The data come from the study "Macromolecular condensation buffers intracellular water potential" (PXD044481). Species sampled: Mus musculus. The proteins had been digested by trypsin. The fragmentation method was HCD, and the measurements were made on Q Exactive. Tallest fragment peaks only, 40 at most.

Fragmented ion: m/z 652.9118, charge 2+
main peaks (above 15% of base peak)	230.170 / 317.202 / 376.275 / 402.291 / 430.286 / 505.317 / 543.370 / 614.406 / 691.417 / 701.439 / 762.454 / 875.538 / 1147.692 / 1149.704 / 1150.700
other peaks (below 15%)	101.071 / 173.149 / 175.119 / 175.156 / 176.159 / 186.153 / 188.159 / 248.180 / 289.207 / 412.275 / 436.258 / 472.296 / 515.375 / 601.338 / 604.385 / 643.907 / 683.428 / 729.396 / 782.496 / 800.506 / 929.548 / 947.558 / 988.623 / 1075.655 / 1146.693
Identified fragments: cleaved tag = 230.170, a1 = 289.207, b1 = 317.202, y1 = 376.275, a2 = 402.291, b2-H2O = 412.275, b2 = 430.286, y2 = 505.317, a3 = 515.375, b3 = 543.370, y3 = 604.385, b4 = 614.406, precursor-H2O^2+ = 643.907, b5-H2O = 683.428, y4 = 691.417, b5 = 701.439, y5 = 762.454, b6-H2O = 782.496, b6 = 800.506, y6 = 875.538, b7 = 929.548, y7 = 988.623
Assignment: (tmt)-SLIASVEK(tmt)
Chance of being right: 99%
Formula: C53[13C]8H107N11[15N]2O17
Calculated mass: 1303.8117 Da
Precursor error: -2.0 ppm
Backbone bonds with an ion: 7 of 7
Protein's organism: Mus musculus